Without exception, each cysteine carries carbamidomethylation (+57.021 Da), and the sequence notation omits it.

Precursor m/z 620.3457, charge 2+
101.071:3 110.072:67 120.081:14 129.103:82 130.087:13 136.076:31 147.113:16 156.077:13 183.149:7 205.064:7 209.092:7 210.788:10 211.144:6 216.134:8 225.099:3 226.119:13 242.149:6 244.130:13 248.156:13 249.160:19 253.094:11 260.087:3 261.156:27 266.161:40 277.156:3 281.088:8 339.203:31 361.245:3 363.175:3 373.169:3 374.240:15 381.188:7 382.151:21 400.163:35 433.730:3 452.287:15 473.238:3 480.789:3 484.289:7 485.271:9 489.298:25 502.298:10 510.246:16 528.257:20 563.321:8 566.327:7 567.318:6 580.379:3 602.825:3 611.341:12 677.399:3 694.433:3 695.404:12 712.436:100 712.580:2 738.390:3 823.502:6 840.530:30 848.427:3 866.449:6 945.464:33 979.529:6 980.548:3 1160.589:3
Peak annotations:
y1 +K 147.11
y2 +N 261.16
y3 +L 374.24
y4 +Q 502.30
y6 +PI 712.44
y7 +K 840.53
y8²⁺ +H 489.30
b3 +FDH 400.16
b4 +K 528.26
b6 +PI 738.39
b7 +Q 866.45
b7²⁺ 433.73
b8 +L 979.53
y1-H2O 129.10
y1-NH3 130.09
y2-NH3 244.13
y4-H2O 484.29
y4-NH3 485.27
y6-NH3 695.40
y7-NH3 823.50
y8-NH3²⁺ 480.79
b3-H2O 382.15
b4-H2O 510.25
prec-H2O²⁺ 611.34
int PI-CO 183.15
int PI 211.14
int DH-CO 225.10
int IQ 242.15
int DH 253.09
int HK 266.16
int PIQ 339.20
int DHK 381.19
int PIQL 452.29
int PIQLN 566.33
immonium Q 101.07
immonium H 110.07
immonium F 120.08
Putative peptide: FDHKPIQLNK, confident
Mods: none; Elemental formula: C57H90N16O15; Monoisotopic mass: 1238.6772 Da; Source protein: Spore coat protein (sipL, Q181G7); Residues: 307-316; Species: Clostridioides difficile; Stretches of unproven order: F1-D2, P5-I6

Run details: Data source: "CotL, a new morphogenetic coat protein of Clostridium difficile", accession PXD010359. Species: Clostridioides difficile 630. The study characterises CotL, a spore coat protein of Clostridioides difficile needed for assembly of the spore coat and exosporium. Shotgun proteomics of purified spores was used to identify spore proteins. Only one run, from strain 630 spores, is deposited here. Peptides were generated by digestion with trypsin. Which instrument and fragmentation? Q Exactive HF and HCD.